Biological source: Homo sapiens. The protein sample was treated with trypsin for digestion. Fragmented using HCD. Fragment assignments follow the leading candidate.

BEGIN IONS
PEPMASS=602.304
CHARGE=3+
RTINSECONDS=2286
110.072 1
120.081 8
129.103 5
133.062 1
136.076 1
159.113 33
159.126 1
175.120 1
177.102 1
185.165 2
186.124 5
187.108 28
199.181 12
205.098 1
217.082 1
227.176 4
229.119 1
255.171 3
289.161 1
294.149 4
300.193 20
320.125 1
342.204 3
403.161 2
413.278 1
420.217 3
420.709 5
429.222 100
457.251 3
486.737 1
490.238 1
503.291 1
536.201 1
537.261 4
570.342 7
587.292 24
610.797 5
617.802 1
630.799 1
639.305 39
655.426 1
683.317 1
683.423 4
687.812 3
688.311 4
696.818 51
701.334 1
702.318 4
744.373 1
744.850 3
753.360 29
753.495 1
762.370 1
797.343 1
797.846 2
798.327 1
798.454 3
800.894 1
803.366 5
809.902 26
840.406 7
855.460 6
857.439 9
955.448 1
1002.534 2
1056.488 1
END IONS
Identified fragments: y1 +R (175.12), y2 +N (289.16), y7 (857.44), y7++ (429.22), y8++ +D (486.74), y9++ +T (537.26), y10++ +F (610.80), y11++ +G (639.31), y12++ +D (696.82), y13++ +I (753.36), y14++ +L (809.90), b2 +SV (187.11), b3 +L (300.19), b4 +I (413.28), y7-NH3 (840.41), y7-H2O++ (420.22), y7-NH3++ (420.71), y9-NH3 (1056.49), y12-H2O++ (687.81), y12-NH3++ (688.31), y13-NH3++ (744.85), y14-H2O++ (800.89), a2 (159.11), int. GF-CO (177.10), int. LI-CO (199.18), int. GF (205.10), int. TD (217.08), int. LI (227.18), int. ID (229.12), int. DGF (320.13), int. LID (342.20), immonium F (120.08)
Call: SVLIDGFTDPSNNRNR, 99%
Monoisotopic mass: 1803.8864 Da
Bond coverage: 10 of 15
Source protein: Mothers against decapentaplegic homolog 9 (SMAD9, O15198)
Protein positions: 295-310